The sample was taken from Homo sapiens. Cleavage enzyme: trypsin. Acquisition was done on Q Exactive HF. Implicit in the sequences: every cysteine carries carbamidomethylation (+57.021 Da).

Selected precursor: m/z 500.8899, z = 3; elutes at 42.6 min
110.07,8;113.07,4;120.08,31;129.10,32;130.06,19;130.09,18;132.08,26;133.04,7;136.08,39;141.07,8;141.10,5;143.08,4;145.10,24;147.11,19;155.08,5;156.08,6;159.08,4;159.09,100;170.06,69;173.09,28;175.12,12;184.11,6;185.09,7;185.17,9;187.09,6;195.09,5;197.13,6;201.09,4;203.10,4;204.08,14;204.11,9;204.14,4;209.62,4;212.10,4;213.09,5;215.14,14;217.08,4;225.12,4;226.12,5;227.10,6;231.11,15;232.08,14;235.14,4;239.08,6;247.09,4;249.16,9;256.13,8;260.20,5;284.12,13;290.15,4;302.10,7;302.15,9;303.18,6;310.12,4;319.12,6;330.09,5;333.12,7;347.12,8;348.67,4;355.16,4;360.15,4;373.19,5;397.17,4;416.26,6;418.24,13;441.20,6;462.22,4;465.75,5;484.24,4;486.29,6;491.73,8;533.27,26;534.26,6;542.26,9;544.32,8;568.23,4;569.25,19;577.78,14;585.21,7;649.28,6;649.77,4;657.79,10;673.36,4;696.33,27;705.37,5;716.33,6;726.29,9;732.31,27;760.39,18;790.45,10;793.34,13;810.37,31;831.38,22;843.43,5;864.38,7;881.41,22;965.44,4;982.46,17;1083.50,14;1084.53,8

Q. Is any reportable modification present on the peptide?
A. No.

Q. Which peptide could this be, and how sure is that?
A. WCATTANYDRDK [99%]

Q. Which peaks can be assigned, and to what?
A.
  129.10 y(1)-18
  130.09 y(1)-17
  133.04 C(cam) immonium
  136.08 Y immonium
  147.11 y(1)
  159.09 W immonium
  209.62 y(3)(2+)
  319.12 a(2)
  333.12 internal CAT
  347.12 b(2)
  348.67 y(5)(2+)
  397.17 y(6)-17(2+)
  418.24 y(3)
  491.73 y(8)(2+)
  533.27 y(4)
  542.26 y(9)(2+)
  577.78 y(10)(2+)
  649.28 y(11)-17(2+)
  657.79 y(11)(2+)
  696.33 y(5)
  793.34 y(6)-17
  810.37 y(6)
  864.38 y(7)-17
  881.41 y(7)
  965.44 y(8)-17
  982.46 y(8)
  1083.50 y(9)

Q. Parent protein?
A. Matrix metalloproteinase-9 (MMP9, P14780), residues 313 to 324.

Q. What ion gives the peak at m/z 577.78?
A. What appears at m/z 577.78 is y(10)(2+), namely the last 10 residues (ATTANYDRDK), charge 2+.

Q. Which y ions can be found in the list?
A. y1, y3, y4, y5, y6, y7, y8, y9, y10 and y11.

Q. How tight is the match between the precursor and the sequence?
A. From the calculated m/z, 500.8894, an error of +1.0 ppm follows.